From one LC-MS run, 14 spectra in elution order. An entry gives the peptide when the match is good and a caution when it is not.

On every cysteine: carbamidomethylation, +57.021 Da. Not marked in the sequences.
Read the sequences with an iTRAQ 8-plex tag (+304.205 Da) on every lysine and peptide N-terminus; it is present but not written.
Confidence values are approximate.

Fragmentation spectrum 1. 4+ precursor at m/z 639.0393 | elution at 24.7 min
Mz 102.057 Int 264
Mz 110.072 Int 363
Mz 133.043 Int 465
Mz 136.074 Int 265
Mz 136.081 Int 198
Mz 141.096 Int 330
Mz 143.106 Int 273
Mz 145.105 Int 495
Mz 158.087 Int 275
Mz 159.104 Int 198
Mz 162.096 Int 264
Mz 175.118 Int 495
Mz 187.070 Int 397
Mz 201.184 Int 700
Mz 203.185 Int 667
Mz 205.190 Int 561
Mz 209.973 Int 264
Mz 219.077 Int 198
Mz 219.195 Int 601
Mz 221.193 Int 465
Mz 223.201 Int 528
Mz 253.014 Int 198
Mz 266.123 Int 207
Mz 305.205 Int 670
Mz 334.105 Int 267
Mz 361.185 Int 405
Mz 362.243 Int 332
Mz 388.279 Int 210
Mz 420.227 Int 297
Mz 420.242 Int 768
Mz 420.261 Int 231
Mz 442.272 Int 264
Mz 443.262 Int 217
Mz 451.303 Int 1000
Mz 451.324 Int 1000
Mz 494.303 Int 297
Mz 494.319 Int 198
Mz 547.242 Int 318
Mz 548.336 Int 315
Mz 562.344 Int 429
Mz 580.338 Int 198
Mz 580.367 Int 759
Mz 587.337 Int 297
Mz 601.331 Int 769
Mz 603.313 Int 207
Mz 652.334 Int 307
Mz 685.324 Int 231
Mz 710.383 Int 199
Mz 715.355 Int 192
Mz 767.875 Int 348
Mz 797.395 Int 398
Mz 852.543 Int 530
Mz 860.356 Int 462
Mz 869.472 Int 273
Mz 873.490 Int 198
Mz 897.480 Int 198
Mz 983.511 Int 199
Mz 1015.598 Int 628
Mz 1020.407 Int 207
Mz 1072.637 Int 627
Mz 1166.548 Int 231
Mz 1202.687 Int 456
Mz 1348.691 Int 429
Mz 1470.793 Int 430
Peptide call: unassigned

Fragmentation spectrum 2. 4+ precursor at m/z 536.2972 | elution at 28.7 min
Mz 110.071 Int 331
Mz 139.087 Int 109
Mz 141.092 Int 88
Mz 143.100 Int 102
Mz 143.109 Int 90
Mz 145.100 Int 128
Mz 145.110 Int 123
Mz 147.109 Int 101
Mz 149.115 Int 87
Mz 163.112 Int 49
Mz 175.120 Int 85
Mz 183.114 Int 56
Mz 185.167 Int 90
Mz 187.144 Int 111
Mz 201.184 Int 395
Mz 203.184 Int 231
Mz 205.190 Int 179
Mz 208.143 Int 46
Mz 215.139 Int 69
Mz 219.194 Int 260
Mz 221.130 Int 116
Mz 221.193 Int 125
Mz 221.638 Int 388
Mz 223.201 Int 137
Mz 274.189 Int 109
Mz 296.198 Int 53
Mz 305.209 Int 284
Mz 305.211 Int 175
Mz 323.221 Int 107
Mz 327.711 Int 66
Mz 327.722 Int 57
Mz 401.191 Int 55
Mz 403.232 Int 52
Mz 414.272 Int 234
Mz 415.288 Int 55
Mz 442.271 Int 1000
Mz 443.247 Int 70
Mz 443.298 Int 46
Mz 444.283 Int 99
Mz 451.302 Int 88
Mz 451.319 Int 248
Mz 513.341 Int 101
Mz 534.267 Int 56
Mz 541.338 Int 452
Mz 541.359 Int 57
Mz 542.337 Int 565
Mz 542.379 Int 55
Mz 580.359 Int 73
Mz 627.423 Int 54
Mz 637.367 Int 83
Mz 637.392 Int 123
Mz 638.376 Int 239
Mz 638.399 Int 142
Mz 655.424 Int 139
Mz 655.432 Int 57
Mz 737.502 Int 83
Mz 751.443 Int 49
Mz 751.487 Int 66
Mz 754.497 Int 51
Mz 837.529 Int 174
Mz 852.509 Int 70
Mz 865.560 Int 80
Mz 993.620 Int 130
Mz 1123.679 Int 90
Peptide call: KQQMLENQMEVR - 50%
Interpreted peaks: 175.120 y1+ | 274.189 y2+ | 305.211 tag ion | 403.232 y3+ | 534.267 y4+ | 737.502 b1+ | 865.560 b2+ | 993.620 b3+

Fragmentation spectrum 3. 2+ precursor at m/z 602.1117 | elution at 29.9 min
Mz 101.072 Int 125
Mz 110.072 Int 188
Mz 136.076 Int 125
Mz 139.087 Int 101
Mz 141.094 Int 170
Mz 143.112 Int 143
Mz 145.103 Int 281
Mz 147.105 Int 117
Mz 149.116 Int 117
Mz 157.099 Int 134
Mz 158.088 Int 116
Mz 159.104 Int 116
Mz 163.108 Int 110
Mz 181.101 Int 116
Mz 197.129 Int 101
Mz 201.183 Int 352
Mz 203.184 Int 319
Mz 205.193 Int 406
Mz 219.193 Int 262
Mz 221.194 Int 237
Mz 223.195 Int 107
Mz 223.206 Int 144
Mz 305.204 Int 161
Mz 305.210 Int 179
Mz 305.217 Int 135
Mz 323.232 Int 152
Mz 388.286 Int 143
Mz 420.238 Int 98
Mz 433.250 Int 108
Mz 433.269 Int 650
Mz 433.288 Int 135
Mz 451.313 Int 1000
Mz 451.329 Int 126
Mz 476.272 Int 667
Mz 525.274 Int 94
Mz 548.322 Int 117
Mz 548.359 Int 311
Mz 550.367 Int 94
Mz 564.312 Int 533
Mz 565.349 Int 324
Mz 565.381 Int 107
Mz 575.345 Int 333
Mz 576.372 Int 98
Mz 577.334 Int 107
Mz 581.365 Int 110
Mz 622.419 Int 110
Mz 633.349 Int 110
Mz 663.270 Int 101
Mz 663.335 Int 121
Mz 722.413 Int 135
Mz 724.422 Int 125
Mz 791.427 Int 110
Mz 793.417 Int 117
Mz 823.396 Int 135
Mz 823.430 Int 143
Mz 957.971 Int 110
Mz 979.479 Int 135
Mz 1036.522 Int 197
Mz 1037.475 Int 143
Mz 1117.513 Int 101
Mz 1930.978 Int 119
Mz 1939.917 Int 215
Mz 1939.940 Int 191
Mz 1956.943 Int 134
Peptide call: no peptide assigned

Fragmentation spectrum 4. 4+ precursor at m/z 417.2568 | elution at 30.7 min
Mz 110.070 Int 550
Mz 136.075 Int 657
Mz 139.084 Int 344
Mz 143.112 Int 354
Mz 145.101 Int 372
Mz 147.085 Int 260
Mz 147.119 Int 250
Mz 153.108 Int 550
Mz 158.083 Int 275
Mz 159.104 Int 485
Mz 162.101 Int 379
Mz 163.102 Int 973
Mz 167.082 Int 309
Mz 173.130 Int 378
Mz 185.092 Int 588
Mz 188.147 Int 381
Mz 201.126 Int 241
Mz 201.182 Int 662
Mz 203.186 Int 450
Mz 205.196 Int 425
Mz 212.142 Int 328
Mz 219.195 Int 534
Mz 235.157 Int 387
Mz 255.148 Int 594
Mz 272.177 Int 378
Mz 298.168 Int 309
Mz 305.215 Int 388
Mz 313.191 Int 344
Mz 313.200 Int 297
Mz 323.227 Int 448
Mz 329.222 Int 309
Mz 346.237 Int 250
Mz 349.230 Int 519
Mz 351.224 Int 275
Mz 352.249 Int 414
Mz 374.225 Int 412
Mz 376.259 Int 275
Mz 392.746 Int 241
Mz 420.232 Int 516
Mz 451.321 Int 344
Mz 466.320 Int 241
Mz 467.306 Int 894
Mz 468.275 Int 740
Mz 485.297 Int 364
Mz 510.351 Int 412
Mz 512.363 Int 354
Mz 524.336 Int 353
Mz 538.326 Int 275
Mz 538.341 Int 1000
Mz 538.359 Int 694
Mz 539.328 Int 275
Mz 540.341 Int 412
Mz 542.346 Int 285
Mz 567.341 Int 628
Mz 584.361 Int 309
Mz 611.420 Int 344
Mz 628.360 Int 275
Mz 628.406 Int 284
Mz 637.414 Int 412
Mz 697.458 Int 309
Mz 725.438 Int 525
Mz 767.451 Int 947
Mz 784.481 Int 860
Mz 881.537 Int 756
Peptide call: no reliable match

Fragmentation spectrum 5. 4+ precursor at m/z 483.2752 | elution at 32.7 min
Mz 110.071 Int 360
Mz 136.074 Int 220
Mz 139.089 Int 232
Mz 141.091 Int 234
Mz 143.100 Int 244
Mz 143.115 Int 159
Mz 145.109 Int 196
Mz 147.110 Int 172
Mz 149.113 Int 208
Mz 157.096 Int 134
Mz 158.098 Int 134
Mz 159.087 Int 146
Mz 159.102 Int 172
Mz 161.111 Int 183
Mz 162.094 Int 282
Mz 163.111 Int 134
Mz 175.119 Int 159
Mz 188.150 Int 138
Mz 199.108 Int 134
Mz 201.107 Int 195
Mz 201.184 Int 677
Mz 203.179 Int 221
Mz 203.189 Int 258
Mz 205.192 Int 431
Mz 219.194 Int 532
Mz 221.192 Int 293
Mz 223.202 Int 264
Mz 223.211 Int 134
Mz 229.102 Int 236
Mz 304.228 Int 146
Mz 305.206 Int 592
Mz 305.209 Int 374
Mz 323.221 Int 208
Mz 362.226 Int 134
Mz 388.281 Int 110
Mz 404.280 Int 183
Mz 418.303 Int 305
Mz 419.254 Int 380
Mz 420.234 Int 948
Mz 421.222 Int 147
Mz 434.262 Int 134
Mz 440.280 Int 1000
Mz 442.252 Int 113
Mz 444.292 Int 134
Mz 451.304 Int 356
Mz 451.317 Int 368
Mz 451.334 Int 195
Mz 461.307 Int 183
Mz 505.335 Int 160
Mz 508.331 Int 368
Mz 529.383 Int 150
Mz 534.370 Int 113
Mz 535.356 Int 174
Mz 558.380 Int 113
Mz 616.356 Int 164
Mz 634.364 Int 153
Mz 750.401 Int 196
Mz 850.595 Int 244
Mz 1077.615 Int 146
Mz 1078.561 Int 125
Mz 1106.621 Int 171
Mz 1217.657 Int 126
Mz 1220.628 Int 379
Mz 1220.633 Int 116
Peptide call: unidentified

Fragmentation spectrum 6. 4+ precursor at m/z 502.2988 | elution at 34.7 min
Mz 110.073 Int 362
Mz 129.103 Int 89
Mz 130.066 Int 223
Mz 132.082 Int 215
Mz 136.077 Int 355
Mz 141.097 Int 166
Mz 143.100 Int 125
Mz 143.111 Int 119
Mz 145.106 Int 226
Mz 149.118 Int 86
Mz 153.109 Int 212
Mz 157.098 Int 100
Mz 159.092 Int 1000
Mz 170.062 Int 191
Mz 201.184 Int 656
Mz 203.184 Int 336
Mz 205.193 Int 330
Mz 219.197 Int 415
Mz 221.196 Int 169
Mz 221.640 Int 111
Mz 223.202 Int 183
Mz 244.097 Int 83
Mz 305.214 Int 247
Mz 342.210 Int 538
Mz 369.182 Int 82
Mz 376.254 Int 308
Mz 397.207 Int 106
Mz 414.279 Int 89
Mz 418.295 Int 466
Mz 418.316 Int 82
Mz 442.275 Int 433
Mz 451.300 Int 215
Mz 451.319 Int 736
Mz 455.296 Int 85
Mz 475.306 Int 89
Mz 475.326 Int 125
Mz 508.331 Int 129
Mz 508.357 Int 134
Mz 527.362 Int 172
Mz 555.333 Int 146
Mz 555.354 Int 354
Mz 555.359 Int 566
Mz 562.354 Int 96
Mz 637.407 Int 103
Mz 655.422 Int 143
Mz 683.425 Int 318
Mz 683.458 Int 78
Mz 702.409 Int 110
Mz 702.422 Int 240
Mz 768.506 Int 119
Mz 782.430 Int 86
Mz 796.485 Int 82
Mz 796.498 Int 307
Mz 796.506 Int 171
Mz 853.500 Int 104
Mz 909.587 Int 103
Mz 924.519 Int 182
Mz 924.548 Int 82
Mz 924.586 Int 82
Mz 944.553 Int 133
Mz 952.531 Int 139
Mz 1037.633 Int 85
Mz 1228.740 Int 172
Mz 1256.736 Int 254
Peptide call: AVTQRPLGELWK - 30%
Interpreted peaks: 159.092 Imm-W | 376.254 b1+ | 451.319 y1+ | 475.326 b2+ | 555.354 b8-H2O++ | 637.407 y2+ | 1228.740 a9+ | 1256.736 b9+

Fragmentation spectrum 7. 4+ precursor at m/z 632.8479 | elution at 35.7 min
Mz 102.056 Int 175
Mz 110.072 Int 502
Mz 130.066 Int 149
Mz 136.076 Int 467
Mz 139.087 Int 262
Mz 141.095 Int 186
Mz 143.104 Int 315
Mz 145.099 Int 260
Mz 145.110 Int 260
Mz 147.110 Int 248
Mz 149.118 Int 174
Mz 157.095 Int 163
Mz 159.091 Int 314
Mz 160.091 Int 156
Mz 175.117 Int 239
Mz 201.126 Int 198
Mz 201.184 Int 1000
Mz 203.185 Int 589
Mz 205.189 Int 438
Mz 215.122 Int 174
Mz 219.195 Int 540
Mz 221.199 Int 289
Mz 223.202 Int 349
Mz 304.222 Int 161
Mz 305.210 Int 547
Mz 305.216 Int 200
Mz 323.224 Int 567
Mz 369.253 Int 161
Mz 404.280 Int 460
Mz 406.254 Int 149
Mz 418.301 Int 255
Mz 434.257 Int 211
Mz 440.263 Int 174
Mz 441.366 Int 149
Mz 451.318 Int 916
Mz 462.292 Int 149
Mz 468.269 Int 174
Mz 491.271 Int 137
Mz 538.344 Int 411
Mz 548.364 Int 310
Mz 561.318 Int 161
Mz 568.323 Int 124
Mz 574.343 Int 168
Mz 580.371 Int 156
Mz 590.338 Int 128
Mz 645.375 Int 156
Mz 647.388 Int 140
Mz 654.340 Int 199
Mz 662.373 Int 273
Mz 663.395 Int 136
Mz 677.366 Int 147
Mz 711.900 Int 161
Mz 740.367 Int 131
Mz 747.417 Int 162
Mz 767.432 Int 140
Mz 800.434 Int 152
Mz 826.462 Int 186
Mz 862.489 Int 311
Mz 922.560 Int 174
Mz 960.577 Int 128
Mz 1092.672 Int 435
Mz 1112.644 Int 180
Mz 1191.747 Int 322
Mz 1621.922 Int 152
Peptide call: unassigned

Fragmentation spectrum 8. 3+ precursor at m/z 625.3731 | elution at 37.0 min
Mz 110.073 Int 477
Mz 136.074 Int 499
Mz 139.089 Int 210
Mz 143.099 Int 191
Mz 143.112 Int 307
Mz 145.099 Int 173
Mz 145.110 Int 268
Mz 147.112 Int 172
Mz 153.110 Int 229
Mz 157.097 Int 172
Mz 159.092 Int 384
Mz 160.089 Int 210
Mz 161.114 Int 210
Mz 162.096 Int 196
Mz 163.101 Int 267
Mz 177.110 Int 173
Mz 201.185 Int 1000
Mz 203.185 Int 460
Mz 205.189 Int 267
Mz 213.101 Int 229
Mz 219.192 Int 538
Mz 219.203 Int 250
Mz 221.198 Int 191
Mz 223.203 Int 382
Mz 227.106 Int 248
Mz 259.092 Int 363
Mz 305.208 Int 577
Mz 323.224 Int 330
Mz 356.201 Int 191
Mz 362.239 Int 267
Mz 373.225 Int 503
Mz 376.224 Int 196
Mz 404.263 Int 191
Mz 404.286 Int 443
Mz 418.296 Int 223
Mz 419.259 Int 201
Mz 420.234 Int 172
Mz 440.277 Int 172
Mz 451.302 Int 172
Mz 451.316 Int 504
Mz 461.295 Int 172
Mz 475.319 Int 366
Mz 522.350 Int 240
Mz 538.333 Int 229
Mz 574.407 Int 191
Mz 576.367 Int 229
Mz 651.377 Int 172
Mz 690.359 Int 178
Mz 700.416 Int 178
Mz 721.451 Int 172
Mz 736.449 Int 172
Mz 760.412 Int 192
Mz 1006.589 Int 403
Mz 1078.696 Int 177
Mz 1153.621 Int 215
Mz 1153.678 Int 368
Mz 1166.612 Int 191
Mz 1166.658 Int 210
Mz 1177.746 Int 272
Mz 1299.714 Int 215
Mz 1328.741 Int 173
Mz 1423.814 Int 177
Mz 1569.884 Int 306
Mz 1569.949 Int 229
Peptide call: VAVFFSNKPTR - 90%
Chemical formula: C73[13C]14H140N22[15N]2O21
Intensity explained: 15%
Protein's organism: Felis catus
Stretches of unproven order: V3-F4, S6-K8, P9-R11
Interpreted peaks: 356.201 y3-NH3+ | 373.225 y3+ | 404.286 b1+ | 475.319 b2+ | 700.416 y9++ | 721.451 b4+ | 1006.589 y6+ | 1153.678 y7+

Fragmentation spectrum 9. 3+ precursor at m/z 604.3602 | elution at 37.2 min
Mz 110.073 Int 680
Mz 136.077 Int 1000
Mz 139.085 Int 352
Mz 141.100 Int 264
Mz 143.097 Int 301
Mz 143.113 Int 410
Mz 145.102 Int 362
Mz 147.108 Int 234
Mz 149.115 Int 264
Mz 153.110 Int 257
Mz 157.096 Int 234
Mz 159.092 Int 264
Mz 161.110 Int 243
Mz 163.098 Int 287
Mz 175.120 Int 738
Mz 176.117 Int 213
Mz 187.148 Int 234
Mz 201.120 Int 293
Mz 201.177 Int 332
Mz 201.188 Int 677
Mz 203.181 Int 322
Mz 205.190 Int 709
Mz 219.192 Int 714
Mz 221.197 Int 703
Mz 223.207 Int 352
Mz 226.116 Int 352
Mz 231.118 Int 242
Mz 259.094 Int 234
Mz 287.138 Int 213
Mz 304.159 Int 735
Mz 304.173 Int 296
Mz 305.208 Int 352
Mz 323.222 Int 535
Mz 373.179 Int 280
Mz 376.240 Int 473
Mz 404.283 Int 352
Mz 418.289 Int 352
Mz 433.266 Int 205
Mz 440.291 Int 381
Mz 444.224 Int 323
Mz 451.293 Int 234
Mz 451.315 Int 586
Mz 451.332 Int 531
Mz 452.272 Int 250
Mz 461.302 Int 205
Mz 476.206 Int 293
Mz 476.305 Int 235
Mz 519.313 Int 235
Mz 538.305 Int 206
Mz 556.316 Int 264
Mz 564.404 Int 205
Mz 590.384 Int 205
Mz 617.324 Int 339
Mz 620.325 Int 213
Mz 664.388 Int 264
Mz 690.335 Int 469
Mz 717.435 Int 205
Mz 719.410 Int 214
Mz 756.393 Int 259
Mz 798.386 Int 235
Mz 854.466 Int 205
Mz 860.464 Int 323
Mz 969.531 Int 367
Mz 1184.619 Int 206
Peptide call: unassigned

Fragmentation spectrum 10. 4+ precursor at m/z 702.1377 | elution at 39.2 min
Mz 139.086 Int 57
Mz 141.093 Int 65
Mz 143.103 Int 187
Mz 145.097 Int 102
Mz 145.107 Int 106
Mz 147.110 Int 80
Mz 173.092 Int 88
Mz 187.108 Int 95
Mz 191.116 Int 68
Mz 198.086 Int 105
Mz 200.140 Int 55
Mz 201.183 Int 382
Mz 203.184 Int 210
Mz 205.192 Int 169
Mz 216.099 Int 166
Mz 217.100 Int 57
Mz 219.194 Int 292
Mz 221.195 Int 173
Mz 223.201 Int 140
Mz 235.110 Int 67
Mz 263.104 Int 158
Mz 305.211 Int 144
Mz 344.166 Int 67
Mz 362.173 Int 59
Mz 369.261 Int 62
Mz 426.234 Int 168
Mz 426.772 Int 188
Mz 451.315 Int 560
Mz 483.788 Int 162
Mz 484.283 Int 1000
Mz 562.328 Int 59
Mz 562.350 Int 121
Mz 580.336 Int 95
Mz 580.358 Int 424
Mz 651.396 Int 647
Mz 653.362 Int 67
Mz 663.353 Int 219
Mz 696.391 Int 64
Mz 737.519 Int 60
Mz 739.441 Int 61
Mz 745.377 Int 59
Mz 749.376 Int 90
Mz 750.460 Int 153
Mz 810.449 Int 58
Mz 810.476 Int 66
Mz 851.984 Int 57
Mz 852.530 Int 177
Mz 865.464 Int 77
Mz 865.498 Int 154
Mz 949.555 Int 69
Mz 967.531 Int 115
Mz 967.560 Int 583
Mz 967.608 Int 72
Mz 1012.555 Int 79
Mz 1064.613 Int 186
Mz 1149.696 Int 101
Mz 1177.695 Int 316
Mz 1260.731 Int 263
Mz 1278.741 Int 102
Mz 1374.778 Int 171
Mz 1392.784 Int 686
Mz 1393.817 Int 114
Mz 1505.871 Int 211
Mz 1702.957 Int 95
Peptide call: unidentified

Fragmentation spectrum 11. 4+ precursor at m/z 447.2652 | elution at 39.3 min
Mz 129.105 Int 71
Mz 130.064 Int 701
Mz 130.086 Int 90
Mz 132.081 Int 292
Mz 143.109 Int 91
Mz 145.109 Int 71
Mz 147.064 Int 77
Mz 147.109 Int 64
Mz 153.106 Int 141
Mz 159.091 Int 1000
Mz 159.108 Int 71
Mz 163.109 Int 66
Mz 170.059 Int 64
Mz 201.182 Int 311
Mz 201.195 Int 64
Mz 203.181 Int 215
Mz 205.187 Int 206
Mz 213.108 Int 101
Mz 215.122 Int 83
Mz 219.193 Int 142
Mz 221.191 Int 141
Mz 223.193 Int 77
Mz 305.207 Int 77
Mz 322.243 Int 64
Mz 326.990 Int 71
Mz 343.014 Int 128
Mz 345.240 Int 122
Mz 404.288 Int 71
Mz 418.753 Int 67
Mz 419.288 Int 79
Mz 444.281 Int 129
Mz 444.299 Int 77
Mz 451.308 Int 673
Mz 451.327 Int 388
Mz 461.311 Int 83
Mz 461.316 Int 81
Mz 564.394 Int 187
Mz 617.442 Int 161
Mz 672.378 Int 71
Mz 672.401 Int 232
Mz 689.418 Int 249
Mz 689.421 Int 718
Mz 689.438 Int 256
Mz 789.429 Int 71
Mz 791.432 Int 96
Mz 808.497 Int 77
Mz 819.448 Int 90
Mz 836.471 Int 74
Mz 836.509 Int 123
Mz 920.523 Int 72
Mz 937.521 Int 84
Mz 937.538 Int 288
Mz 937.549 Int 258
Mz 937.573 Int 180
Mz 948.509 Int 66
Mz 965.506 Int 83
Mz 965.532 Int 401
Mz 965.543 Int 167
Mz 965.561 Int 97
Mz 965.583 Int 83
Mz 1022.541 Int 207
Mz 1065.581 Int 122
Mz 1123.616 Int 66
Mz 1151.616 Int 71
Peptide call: RLDFEWALK - 99%
Chemical formula: C70[13C]14H132N20[15N]2O20
Intensity explained: 35%
Protein's organism: Felis catus
Stretches of unproven order: L2-D3
Interpreted peaks: 159.091 Imm-W | 418.753 b4++ | 451.327 y1+ | 461.316 b1+ | 564.394 y2+ | 672.401 b3-NH3+ | 689.421 b3+ | 808.497 a4+ | 836.509 b4+ | 937.538 a5+ | 948.509 b5-NH3+ | 965.532 b5+ | 1123.616 a6+ | 1151.616 b6+

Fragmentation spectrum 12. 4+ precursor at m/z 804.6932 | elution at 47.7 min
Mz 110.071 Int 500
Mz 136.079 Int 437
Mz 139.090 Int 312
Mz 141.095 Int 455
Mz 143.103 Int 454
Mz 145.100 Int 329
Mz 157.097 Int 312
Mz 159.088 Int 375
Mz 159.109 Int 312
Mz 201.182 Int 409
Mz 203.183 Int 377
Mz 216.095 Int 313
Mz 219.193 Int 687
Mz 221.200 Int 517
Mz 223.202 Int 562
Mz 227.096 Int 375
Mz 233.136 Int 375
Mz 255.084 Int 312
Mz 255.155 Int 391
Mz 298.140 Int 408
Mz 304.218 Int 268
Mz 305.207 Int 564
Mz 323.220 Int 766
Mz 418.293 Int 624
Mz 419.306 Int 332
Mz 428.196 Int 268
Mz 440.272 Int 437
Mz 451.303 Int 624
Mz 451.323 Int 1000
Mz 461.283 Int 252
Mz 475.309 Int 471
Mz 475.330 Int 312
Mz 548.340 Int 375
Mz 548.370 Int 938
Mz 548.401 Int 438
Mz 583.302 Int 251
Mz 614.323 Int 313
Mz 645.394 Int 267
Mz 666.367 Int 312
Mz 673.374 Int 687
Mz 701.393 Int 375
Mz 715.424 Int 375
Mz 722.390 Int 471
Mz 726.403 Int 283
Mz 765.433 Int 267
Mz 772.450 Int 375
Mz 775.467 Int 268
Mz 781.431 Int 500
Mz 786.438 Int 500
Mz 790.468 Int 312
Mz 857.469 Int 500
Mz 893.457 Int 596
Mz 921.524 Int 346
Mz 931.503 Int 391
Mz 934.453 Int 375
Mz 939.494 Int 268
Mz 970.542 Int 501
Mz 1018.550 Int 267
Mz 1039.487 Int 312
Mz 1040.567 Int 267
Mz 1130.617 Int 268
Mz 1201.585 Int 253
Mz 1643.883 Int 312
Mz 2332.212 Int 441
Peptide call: none found

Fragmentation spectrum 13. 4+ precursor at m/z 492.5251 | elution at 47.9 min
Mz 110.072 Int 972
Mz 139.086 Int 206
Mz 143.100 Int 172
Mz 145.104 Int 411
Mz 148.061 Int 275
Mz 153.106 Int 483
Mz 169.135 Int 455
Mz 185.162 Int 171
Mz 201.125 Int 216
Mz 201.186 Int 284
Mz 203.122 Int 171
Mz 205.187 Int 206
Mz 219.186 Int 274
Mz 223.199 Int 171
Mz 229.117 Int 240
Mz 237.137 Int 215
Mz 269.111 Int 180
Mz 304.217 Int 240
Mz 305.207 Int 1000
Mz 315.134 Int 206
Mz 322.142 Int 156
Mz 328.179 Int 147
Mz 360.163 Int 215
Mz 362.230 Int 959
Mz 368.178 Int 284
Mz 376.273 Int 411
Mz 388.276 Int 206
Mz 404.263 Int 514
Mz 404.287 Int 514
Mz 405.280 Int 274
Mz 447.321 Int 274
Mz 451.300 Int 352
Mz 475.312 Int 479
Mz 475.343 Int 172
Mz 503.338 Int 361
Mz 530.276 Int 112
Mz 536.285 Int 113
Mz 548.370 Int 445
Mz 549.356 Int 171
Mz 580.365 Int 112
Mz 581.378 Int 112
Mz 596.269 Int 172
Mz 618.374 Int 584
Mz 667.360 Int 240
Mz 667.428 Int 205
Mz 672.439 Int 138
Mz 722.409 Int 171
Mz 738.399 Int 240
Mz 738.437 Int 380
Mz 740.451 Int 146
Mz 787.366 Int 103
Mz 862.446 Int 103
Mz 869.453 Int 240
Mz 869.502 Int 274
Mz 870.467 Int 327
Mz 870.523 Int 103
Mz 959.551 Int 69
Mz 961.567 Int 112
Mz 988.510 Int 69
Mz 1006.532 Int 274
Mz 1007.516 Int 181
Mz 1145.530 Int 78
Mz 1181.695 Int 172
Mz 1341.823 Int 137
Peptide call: no confident match

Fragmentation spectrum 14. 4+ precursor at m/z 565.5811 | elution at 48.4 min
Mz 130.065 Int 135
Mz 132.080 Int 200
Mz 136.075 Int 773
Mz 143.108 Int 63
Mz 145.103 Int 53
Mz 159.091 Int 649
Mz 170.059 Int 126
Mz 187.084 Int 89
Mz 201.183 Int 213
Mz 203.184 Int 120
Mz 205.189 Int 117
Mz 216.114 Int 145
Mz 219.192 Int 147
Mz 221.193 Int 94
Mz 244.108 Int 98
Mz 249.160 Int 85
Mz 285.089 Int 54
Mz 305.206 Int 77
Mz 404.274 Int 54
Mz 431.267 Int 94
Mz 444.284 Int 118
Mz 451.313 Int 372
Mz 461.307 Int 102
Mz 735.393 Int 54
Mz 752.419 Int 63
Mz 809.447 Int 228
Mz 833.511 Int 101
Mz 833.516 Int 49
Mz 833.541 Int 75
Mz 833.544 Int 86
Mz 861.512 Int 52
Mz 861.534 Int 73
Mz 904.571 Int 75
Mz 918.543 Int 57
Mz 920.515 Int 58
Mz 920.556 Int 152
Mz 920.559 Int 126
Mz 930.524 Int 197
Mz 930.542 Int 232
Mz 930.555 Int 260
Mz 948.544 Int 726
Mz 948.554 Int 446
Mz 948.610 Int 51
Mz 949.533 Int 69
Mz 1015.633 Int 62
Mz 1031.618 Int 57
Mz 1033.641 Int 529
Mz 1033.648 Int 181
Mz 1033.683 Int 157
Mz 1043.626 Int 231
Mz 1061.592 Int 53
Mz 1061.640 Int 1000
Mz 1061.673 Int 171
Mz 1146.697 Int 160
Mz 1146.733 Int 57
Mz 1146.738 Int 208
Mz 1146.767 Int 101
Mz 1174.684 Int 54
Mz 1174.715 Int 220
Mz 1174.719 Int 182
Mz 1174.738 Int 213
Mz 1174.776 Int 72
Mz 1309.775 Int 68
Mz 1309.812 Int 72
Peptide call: RPFGVSLLYIGWDK - 99%
Chemical formula: C94[13C]14H167N25[15N]2O25
Intensity explained: 49%
Protein's organism: Felis catus
Stretches of unproven order: P2-V5, Y9-I10, W12-D13
Interpreted peaks: 136.075 Imm-Y | 159.091 Imm-W | 216.114 internal GW-CO | 244.108 internal GW | 431.267 b5++ | 451.313 y1+ | 461.307 b1+ | 735.393 y3-NH3+ | 752.419 y3+ | 809.447 y4+ | 861.534 b5+ | 920.559 a6+ | 930.542 b6-H2O+ | 948.554 b6+ | 1033.641 a7+ | 1043.626 b7-H2O+ | 1061.640 b7+ | 1146.733 a8+ | 1174.719 b8+

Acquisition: Derived from Felis catus. The proteins had been digested by trypsin. The instrument used was TripleTOF 5600.